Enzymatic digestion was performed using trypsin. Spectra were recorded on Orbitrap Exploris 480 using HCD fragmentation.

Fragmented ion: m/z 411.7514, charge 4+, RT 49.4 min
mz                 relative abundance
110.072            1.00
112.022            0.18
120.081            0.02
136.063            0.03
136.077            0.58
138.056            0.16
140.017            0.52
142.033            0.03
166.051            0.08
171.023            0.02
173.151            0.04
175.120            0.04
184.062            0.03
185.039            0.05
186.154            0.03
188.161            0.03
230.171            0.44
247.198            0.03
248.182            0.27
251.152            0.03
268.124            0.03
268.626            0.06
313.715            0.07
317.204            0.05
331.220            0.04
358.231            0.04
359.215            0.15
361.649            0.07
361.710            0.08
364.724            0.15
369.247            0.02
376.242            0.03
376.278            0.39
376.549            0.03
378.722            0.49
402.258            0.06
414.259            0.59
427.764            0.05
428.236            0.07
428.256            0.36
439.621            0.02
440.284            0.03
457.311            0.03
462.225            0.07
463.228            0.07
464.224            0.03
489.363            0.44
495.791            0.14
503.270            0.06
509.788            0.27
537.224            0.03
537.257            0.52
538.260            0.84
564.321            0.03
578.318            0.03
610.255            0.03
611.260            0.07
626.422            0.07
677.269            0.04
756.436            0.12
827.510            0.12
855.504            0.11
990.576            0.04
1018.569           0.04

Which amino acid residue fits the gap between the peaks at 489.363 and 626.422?
Gap 137.059: histidine (H), residue mass 137.059.

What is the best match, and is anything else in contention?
{"[TMT6plex]-RAQGNVYHLK[TMT6plex]": 0.99}

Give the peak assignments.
[(110.07, "imm(H)"), (136.08, "imm(Y)"), (378.72, "b5^2"), (230.17, "tag ion"), (489.36, "y2"), (376.28, "y1"), (428.26, "b6^2"), (509.79, "b7^2"), (827.51, "a6"), (756.44, "b5"), (855.50, "b6"), (313.72, "y3^2"), (626.42, "y3"), (1018.57, "b7"), (990.58, "a7"), (578.32, "b8^2"), (251.15, "int(HL)"), (457.31, "b2"), (440.28, "b2-NH3")]

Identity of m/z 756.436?
Peak at m/z 756.436, assigned b5: the first 5 residues (RAQGN), charge 1+.

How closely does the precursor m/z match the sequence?
Calculated m/z 411.7491 implies an error of +5.6 ppm.

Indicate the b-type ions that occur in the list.
b2, b5, b6, b7 and b8.

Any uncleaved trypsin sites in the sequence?
1 found, after R1.